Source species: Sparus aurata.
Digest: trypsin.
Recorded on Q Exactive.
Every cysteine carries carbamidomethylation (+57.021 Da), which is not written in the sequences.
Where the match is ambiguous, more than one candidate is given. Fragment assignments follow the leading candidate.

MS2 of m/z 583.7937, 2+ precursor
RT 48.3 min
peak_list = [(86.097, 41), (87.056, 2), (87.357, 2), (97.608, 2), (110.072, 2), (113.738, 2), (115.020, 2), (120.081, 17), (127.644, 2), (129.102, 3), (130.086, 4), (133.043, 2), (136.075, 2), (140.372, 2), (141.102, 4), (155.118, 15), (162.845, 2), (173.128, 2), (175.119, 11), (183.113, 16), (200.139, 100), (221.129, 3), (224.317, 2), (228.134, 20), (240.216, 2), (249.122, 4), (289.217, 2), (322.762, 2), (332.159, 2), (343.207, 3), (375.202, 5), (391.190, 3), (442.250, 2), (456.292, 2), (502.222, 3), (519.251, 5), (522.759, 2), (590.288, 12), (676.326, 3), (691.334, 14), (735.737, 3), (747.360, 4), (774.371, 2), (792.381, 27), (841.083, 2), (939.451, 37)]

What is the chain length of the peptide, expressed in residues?
A total of 10 residues.

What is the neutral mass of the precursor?
That works out to 1165.573 Da: (m/z − 1.00728) × 2.

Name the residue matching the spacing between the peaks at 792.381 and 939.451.
The two peaks differ by 147.070; this matches phenylalanine (F), residue mass 147.068.

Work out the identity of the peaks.
86.10 = immonium L/I, 87.06 = a1, 120.08 = immonium F, 175.12 = y1, 200.14 = a2, 221.13 = internal FT-28, 228.13 = b2, 249.12 = internal FT, 375.20 = b3, 391.19 = y3, 502.22 = y4-17, 519.25 = y4, 590.29 = y5, 691.33 = y6, 774.37 = y7-18, 792.38 = y7, 939.45 = y8

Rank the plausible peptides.
1) NIFTTAQSER [confident]

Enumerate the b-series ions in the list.
b2 and b3.